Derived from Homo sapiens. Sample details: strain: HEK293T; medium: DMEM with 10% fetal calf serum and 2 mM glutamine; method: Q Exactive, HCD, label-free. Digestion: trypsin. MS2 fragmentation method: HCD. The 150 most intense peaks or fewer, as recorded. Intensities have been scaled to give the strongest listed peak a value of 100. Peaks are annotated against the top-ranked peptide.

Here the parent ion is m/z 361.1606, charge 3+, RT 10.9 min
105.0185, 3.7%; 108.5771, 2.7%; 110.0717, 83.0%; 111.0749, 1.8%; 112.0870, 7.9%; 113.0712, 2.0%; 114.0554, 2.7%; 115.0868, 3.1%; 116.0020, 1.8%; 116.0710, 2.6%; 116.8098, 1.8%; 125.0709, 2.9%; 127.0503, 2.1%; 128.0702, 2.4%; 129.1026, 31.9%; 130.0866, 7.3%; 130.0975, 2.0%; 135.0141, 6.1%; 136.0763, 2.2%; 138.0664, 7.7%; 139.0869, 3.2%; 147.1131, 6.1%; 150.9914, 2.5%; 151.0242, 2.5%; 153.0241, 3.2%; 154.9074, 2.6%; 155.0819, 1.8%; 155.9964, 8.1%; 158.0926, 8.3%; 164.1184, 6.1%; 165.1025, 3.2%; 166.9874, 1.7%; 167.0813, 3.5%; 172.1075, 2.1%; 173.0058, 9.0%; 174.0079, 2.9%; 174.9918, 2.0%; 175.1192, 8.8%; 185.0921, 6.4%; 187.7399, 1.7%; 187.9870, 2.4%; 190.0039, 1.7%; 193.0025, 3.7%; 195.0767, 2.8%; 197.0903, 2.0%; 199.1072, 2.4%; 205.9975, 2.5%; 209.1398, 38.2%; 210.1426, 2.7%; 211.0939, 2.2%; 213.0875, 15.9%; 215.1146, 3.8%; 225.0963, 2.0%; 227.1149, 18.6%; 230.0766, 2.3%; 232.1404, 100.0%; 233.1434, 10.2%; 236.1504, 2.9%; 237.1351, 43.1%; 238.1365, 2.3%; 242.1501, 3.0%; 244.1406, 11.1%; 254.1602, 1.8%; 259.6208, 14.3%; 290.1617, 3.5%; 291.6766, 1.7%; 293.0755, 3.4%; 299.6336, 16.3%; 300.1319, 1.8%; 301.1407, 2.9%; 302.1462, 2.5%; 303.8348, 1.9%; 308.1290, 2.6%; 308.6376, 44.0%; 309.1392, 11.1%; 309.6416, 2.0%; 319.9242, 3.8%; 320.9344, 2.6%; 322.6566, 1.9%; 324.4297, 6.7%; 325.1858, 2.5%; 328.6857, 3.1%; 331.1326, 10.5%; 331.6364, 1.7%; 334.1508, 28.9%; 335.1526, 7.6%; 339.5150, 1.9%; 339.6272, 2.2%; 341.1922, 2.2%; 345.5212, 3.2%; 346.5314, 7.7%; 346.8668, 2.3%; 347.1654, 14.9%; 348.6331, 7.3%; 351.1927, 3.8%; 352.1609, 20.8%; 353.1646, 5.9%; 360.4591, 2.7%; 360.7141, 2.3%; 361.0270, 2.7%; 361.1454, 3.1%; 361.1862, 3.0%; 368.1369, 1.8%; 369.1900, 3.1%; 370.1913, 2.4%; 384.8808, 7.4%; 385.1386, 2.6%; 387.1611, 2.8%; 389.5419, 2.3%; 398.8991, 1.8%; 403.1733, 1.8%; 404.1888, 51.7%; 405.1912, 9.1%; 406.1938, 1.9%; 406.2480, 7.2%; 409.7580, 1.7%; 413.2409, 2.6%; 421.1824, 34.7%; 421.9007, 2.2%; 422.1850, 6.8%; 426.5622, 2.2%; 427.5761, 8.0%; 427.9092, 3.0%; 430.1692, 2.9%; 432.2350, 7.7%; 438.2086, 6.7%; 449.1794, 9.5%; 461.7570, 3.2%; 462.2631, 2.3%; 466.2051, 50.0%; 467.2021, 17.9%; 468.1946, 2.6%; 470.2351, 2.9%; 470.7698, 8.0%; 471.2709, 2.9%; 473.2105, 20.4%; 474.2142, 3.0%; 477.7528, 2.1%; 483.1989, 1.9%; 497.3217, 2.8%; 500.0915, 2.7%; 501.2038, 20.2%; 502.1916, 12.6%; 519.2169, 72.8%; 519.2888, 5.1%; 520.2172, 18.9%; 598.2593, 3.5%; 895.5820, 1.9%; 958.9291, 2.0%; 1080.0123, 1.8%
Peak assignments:
232.1404 y2
110.0717 imm(H)
519.2169 y5
404.1888 y4
466.2051 b4
308.6376 y6²⁺
237.1351 b2
209.1398 a2
334.1508 b3-H2O
352.1609 b3
501.2038 y5-H2O
520.2172 y5 isotope
299.6336 y6-H2O²⁺
213.0875 int(PN[Deamidated])
347.1654 y3
502.1916 y5-NH3
309.1392 y6²⁺ isotope
331.1326 b6-NH3²⁺
233.1434 y2 isotope
449.1794 b4-NH3
405.1912 y4 isotope
175.1192 y1
158.0926 y1-NH3
112.0870 imm(R-NH3)
335.1526 b3-H2O isotope
438.2086 a4
185.0921 int(PN[Deamidated]-CO)
353.1646 b3 isotope
215.1146 y2-NH3
598.2593 y6-H2O
387.1611 y4-NH3
210.1426 a2 isotope
385.1386 int(PN[Deamidated]GD)
238.1365 b2 isotope
230.0766 int(DN)
309.6416 y6²⁺ 2nd isotope
225.0963 b4-NH3²⁺
406.1938 y4 2nd isotope
300.1319 y6-H2O²⁺ isotope
111.0749 imm(H) isotope
331.6364 b6-NH3²⁺ isotope
Interpretation: HVDNPN[Deamidated]GDGR - 99%
Elemental formula: C42H64N16O18
Calculated monoisotopic mass: 1080.4584 Da
Explained intensity: 61%
Cleavages seen: 8 of 9
Neutral mass: 1080.460 Da